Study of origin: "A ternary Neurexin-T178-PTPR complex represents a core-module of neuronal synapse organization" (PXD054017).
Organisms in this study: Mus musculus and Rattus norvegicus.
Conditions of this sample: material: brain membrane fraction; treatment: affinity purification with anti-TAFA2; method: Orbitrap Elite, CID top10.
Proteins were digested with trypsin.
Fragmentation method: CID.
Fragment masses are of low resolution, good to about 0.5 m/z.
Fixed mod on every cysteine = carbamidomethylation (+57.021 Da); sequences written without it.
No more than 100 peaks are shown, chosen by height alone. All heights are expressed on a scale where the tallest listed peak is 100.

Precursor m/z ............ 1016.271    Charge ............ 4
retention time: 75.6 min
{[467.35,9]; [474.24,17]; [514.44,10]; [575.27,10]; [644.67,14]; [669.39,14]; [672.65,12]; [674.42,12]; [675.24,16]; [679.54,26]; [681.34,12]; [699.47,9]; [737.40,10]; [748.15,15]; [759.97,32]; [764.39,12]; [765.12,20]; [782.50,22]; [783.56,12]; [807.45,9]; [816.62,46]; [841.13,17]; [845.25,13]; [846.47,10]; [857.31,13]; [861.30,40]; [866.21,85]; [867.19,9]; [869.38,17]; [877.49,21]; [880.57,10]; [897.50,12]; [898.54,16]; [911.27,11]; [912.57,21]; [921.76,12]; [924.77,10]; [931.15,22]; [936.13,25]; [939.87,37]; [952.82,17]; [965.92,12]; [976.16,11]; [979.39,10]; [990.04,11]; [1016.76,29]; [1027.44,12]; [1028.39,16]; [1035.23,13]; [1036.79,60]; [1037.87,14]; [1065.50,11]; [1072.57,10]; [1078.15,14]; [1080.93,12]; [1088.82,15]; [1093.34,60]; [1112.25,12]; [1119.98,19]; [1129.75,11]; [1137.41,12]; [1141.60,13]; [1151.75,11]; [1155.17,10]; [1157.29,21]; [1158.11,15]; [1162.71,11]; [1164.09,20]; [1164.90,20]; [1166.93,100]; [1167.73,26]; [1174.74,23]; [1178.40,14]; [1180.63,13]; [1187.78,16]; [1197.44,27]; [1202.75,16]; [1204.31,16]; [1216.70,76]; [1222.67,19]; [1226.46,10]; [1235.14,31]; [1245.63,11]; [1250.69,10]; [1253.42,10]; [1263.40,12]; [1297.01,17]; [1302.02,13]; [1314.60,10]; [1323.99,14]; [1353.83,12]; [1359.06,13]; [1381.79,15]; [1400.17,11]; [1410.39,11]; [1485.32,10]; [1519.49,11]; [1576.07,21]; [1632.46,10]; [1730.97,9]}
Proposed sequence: LGPNSGQQPGEPLADGLVFLPATLAFNLGCDPLEVGELR
Match confidence: 0.90
Formula: C181H285N47O57S | Backbone bonds with an ion: 14 of 38 | From protein: Peroxisomal ATPase PEX6 (Pex6, Q99LC9) | Residues: 255-293 | Stretches of unproven order: L1-Q8, P9-E11, L13-A14, D15-G16, P21-A25, F26-N27, L28-C30, P32-V35, G36-R39
Peak annotations: 474.24 -> y4; 679.54 -> y12(2+); 759.97 -> b16(2+); 764.39 -> b8-H2O; 782.50 -> b8; 783.56 -> b8 13C; 816.62 -> b17(2+); 866.21 -> b18(2+); 912.57 -> y8; 939.87 -> b19(2+); 1027.44 -> y9; 1036.79 -> y19(2+); 1065.50 -> b11; 1093.34 -> y20(2+); 1162.71 -> b12; 1166.93 -> y21(2+); 1222.67 -> b25(2+); 1359.06 -> y25(2+); 1576.07 -> b31(2+); 1730.97 -> b18